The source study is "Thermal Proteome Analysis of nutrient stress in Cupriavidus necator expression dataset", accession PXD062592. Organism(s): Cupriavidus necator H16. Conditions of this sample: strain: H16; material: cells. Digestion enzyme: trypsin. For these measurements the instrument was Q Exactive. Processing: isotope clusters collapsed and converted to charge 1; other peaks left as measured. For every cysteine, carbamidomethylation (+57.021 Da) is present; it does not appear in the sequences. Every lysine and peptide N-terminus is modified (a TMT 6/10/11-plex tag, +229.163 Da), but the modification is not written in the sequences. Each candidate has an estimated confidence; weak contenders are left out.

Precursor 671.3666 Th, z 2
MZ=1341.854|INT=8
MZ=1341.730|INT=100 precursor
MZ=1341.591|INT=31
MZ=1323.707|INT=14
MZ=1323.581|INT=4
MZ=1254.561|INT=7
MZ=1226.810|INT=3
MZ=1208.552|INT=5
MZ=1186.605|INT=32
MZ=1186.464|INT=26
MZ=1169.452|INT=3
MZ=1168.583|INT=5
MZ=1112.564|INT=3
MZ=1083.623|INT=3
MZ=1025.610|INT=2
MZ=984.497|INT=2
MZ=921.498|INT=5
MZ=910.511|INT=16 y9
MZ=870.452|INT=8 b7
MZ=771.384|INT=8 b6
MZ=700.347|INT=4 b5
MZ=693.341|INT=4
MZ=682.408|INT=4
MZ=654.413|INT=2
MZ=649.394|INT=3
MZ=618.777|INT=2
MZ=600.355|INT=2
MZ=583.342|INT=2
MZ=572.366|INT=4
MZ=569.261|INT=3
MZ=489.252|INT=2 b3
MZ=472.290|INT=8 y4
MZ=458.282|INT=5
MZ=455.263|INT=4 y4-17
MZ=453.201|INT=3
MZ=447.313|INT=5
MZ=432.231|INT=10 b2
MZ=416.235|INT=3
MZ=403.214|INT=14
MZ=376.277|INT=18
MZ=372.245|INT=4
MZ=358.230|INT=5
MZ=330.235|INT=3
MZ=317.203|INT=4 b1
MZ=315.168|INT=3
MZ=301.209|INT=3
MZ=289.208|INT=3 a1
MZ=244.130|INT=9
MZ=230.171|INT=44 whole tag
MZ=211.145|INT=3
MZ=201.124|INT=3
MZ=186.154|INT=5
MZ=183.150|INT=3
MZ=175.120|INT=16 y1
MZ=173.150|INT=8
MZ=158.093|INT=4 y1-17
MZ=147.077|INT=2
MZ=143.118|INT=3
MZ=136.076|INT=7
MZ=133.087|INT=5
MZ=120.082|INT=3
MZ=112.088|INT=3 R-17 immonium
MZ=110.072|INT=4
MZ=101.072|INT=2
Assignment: SDGPNAVPLSR
Estimated probability: 99%
Other possibilities: none
Share of listed intensity explained: 44% | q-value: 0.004 | Protein's organism: Cupriavidus necator | Measured neutral mass: 1340.719 Da | Termini: one end was not made by the enzyme | Stretches of unproven order: P4-N5, P8-S10